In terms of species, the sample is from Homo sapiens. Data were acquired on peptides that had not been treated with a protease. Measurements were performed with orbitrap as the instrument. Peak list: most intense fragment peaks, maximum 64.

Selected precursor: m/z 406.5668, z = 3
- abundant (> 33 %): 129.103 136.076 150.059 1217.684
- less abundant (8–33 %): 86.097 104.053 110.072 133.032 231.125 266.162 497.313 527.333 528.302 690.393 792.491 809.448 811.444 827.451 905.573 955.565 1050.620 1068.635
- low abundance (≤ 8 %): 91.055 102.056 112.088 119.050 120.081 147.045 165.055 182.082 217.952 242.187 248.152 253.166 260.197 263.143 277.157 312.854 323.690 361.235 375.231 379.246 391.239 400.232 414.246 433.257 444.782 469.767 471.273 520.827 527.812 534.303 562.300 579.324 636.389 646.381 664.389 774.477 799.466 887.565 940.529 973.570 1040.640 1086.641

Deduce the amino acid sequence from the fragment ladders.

Precursor at m/z 406.5668 and 3+, hence neutral mass 1216.679 Da.

The y-ion series, read from the C-terminus, with a start of 19.018 (water plus a proton):
y1 150.059: +131.041 = M
y2 263.143: +113.084 = L/I
y3 391.239: +128.096 = K
y4 528.302: +137.063 = H
Step from the final y ion to the whole peptide (MH+): 689.38 = an unread stretch

Reading the b ions from the N-terminus, with a proton (1.007) as the start:
b2 277.157: +276.150 = a gap, perhaps L/I + Y
b3 433.257: +156.100 = R
b4 562.300: +129.043 = E
b5 690.393: +128.093 = K
b6 827.451: +137.058 = H
b7 955.565: +128.114 = K
b8 1068.635: +113.070 = L/I
Interval from the last b ion to the full peptide (MH+ less H2O): 131.04 = M

These steps get as far as [276.150 Da]REKHKLM, leaving the gaps open. L stands for leucine or isoleucine, which have the same mass.

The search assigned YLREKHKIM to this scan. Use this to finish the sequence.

- YL: calculated 276.147, observed 276.150
Total: 1216.675 Da calculated, 1216.679 Da from the precursor.

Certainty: 0.99
Ions assigned:
* 86.097 = imm(L/I)
* 102.056 = imm(E)
* 104.053 = imm(M)
* 110.072 = imm(H)
* 112.088 = imm(R-NH3)
* 136.076 = imm(Y)
* 150.059 = y1
* 242.187 = int(KI)
* 263.143 = y2
* 266.162 = int(KH)
* 277.157 = b2
* 379.246 = int(HKI)
* 391.239 = y3
* 414.246 = int(REK)
* 433.257 = b3
* 469.767 = b7-NH3(2+)
* 471.273 = y7(2+)
* 527.333 = int(LREK)
* 527.812 = y8(2+)
* 528.302 = y4
* 534.303 = a4
* 562.300 = b4
* 690.393 = b5
* 799.466 = a6
* 809.448 = b6-H2O
* 827.451 = b6
* 955.565 = b7
* 1040.640 = a8
* 1050.620 = b8-H2O
* 1068.635 = b8
* 1217.684 = prec